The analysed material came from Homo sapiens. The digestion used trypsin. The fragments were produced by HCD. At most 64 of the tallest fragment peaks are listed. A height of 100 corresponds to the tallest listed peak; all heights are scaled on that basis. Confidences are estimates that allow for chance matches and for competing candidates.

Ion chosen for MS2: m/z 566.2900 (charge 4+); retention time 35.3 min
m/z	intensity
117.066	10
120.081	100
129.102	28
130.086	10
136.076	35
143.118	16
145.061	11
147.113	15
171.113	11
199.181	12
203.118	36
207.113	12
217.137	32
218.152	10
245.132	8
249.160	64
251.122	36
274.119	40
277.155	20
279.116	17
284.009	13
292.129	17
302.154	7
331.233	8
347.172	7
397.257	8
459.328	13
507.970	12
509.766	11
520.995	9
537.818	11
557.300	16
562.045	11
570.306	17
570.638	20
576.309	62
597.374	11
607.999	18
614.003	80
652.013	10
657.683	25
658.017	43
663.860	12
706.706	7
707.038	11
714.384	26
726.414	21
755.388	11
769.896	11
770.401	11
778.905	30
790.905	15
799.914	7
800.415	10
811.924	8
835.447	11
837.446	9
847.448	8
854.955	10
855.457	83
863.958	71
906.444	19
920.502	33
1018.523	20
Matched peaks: {"y1": 147.113, "y2": 218.152, "y3": 331.233, "y4": 459.328, "y9^2": 537.818, "y11^2": 663.860, "y12^2": 714.384, "y13^2": 778.905, "y14^2": 835.447, "y14^3": 557.300, "y15^2": 863.958, "y15^3": 576.309, "y16^2": 920.502, "y16^3": 614.003, "y17^3": 657.683, "y18^3": 706.706, "b2": 145.061, "b3": 292.129, "y1-H2O": 129.102, "y1-NH3": 130.086, "y13-H2O^2": 769.896, "y15-H2O^2": 854.955, "b3-H2O": 274.119, "a2": 117.066, "int. LG-CO": 143.118, "int. LG": 171.113, "int. ML-CO": 217.137, "int. ML": 245.132, "int. FM-CO": 251.122, "int. FM": 279.116, "int. MLG": 302.154, "imm(F)": 120.081, "y17^3 isotope": 658.017, "y18^3 isotope": 707.038, "y13-H2O^2 isotope": 770.401}
Peptide matches:
* GSFMLGLETHDRKSEDKLAK (90%)
PTMs: none
Mass error: -7.3 ppm
Matched intensity: 62%
Cleavages seen: 13 of 19
Source protein: COP9 signalosome complex subunit 5 (COPS5, Q92905)
Residues: 283-302
Order taken from the database: G1-S2, H10-D11, R12-D16